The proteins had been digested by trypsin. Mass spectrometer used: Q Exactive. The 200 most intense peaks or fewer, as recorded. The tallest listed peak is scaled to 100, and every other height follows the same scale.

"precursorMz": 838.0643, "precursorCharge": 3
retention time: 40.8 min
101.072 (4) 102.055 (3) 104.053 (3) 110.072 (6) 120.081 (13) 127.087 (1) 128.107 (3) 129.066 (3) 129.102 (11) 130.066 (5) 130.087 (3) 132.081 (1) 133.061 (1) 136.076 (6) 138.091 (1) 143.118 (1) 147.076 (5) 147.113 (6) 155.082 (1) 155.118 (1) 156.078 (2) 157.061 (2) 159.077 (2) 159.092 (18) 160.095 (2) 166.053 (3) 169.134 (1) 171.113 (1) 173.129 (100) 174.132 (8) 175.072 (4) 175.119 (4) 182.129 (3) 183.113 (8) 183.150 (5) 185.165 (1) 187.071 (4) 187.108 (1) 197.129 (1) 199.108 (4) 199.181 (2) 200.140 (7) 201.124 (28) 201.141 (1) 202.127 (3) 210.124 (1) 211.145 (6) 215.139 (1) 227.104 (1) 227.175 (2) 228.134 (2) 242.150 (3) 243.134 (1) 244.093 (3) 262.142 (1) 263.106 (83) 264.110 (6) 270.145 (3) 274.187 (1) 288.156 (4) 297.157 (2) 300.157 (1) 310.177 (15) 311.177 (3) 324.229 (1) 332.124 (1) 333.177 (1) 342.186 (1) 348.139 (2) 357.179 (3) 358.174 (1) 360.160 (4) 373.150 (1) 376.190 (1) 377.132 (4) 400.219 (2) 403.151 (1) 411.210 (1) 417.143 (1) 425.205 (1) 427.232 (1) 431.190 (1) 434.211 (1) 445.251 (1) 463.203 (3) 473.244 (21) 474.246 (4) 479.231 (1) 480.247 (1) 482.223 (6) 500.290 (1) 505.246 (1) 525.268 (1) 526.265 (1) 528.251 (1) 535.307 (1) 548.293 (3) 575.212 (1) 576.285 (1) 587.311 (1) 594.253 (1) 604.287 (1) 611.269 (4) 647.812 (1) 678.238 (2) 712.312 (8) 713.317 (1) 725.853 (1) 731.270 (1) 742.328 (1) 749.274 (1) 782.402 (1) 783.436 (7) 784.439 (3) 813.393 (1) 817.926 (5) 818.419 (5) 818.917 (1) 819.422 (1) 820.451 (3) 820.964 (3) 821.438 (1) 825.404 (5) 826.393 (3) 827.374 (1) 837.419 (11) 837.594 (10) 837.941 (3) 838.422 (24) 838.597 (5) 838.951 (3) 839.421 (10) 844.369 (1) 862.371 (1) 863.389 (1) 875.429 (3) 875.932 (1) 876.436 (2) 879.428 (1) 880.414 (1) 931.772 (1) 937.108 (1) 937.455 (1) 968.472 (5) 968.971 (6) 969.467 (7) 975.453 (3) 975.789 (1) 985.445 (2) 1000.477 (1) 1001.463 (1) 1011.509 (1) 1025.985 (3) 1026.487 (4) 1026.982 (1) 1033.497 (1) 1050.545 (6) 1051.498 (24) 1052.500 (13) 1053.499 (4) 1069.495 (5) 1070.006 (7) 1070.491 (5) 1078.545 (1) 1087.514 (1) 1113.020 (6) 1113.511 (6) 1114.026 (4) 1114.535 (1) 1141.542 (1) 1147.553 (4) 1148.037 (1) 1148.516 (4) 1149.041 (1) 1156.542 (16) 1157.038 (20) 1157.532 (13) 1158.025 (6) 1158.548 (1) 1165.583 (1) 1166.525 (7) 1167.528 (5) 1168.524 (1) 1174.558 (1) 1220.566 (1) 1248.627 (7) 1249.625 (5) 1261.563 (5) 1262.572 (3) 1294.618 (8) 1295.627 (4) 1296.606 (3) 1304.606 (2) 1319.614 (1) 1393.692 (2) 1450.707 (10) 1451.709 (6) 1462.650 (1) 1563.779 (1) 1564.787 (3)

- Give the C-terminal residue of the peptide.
  K, that is, lysine.

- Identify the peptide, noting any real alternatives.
  SLSSSDWDALGVKDPELTEGDYK
Estimated confidence: secure

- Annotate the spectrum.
  a2 = 173.129, b2 = 201.124, y9 = 1051.498, y21++ M+1 = 1157.038, imm. W = 159.092, y21++ = 1156.542, y2 = 310.177, y21++ M+2 = 1157.532, y9 M+1 = 1052.500, y1-H2O = 129.102, y13 = 1450.707, b2-H2O = 183.113, y11 = 1294.618, a2 M+1 = 174.132, y6 = 712.312, y10 = 1166.525, y17++ M+2 = 969.467, y19++ M+1 = 1070.006, y4 = 482.223, y1 = 147.113, y17++ M+1 = 968.971, y13 M+1 = 1451.709, y21++ M+3 = 1158.025, y20++ = 1113.020, imm. Y = 136.076, y17++ = 968.472, y7 = 825.404, y10 M+1 = 1167.528, y19++ = 1069.495, y15++ = 817.926, y2-NH3++ = 147.076, y11 M+1 = 1295.627, int(PE-CO) = 199.108, y18++ M+1 = 1026.487, y10-H2O = 1148.516, y9 M+2 = 1053.499, b3 = 288.156, int(SS) = 175.072, int(DA) = 187.071, int(SSSD) = 377.132, y5 = 611.269, y1-NH3 = 130.087, int(ALG) = 242.150, y16++ = 875.429, y2 M+1 = 311.177, b4-H2O = 357.179, b3-H2O = 270.145, b2 M+1 = 202.127, imm. E = 102.055, y18++ = 1025.985, imm. W M+1 = 160.095, y16++ M+2 = 876.436, int(SS-H2O) = 157.061, y12 = 1393.692, int(DA-CO) = 159.077, int(GVKD) = 400.219, y13++ = 725.853, int(DAL) = 300.157, y16++ M+1 = 875.932, int(WDA) = 373.150, int(PE) = 227.104, y3 = 425.205, int(LG-CO) = 143.118, y11++ = 647.812, y14++ = 782.402, y14 = 1563.779, y9-H2O = 1033.497, int(EL) = 243.134, y10 M+2 = 1168.524, y6 M+1 = 713.317, y18++ M+2 = 1026.982, int(LG) = 171.113, int(LT) = 215.139, int(LT-H2O) = 197.129, int(DWD) = 417.143

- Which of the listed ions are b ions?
  b2 and b3.

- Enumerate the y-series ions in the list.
  y1, y2, y3, y4, y5, y6, y7, y9, y10, y11, y12, y13, y14, y15, y16, y17, y18, y19, y20 and y21.

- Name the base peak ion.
  The m/z 173.129 peak is a2, meaning the first 2 residues (SL), charge 1+, minus CO.